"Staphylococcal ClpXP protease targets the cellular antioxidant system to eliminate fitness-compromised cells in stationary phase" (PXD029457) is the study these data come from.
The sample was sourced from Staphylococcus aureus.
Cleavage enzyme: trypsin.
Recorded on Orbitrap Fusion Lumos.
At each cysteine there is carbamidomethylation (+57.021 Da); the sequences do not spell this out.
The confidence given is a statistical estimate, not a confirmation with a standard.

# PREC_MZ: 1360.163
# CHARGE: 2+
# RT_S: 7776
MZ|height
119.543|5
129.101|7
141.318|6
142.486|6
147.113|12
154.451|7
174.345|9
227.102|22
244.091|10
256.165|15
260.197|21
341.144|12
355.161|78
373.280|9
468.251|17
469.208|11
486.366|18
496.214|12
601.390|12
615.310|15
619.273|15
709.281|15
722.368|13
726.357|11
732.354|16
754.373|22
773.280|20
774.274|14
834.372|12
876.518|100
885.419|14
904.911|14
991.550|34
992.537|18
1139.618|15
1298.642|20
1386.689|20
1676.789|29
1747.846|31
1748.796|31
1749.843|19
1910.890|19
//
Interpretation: ATNPEQLFAAGYASCFN[+0.9840]GAFDLILK
Reliability: 0.90
Modifications: deamidation on N17; Elemental formula: C124H183N29O38S; Calculated monoisotopic mass: 2718.3000 Da; Share of listed intensity explained: 53%; Bond coverage: 11 of 24; From protein: Organic hydroperoxide resistance protein-like (SAV0828, Q99VH8); Location: 40-64; Neutral mass: 2718.311 Da
Assigned peaks:
  129.10 y1-H2O
  147.11 y1
  244.09 internal N[+0.9840]GA
  260.20 y2
  341.14 internal NPE
  355.16 internal PEQ
  373.28 y3
  486.37 y4
  601.39 y5
  615.31 internal PEQLF
  754.37 b7
  876.52 y8
  991.55 y9
  1298.64 y11
  1676.79 y15
  1747.85 y16